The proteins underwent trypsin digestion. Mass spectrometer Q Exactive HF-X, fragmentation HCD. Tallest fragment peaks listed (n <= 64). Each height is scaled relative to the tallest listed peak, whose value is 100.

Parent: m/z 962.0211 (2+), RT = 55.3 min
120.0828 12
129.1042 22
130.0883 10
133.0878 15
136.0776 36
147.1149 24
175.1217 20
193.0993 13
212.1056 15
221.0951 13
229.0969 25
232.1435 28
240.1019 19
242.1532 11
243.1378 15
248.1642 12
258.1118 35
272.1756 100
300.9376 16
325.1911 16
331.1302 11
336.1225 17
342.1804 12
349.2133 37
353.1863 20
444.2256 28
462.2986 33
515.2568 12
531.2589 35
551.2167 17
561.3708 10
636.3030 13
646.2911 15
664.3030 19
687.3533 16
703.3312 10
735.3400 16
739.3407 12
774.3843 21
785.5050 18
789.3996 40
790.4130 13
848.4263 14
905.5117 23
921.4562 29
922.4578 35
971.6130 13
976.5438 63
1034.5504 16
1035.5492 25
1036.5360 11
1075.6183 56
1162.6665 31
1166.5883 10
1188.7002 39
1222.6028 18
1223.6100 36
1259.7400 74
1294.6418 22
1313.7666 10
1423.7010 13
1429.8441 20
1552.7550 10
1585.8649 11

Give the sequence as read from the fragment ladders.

The neutral mass is 1922.028 Da for the 2+ precursor at m/z 962.0211.

For the y series, read from the C-terminus and start from water plus a proton (19.018):
y1 147.1149: +128.0971 = K
y2 248.1642: +101.0493 = T
y3 349.2133: +101.0491 = T
y4 462.2986: +113.0853 = L/I
y5 561.3708: +99.0722 = V
y(n) 905.5117: +344.1409 = an unread stretch
y(n) 976.5438: +71.0321 = A
y(n) 1075.6183: +99.0745 = V
y(n) 1188.7002: +113.0819 = L/I
y(n) 1259.7400: +71.0398 = A
y(n) 1429.8441: +170.1041 = a mass that would fit A + V, or G + L/I
Remainder from the last y ion to MH+: 493.19 = an unread stretch

Take a proton (1.007) as the start and read the b series from the N-terminus:
b2 221.0951: +220.0878 = a mass that would fit G + Y
b3 336.1225: +115.0274 = D
b(n) 551.2167: +215.0942 = a mass that would fit N + T, or Q + S
b(n) 664.3030: +113.0863 = L/I
b(n) 735.3400: +71.0370 = A
b(n) 848.4263: +113.0863 = L/I

Joining the ladders at b 336.1225 and y 1429.8441: 158.08 = a mass that would fit A + S, or G + T
Joining the ladders at b 551.2167 and y 1429.8441: 57.02 = G

Sequence with mass gaps: <220.0878>D<158.08>GLALVA<344.1409>VLTTK. Leu and Ile weigh the same, so both are written L.

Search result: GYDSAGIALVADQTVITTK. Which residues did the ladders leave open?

GY accounts for the 220.0878 gap (calc. 220.085).
SA accounts for the 158.08 gap (calc. 158.069).
DQT accounts for the 344.1409 gap (calc. 344.133).
The whole peptide comes to 1922.000 Da, against 1922.028 measured.

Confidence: high
Assignments:
| m/z | ion |
|---|---|
| 1259.74 | y12 |
| 976.54 | y9 |
| 1075.62 | y10 |
| 1188.70 | y11 |
| 349.21 | y3 |
| 136.08 | imm(Y) |
| 462.30 | y4 |
| 147.11 | y1 |
| 905.51 | y8 |
| 129.10 | y1-H2O |
| 1429.84 | y14 |
| 664.30 | b7 |
| 336.12 | b3 |
| 551.22 | b6 |
| 735.34 | b8 |
| 646.29 | b7-H2O |
| 848.43 | b9 |
| 636.30 | a7 |
| 193.10 | a2 |
| 221.10 | b2 |
| 248.16 | y2 |
| 242.15 | int(AGI) |
| 331.13 | int(DSAG) |
| 561.37 | y5 |
| 130.09 | y1-NH3 |
Probably co-isolated: EQLEEAGMIFSGVSPDGR, charge 2, m/z 961.47; its peaks: y1 175.12, y2 232.14, b2 258.11, y4 444.23, y5 531.26, y7 687.35, y8 774.38, y9 921.46, y12 1222.60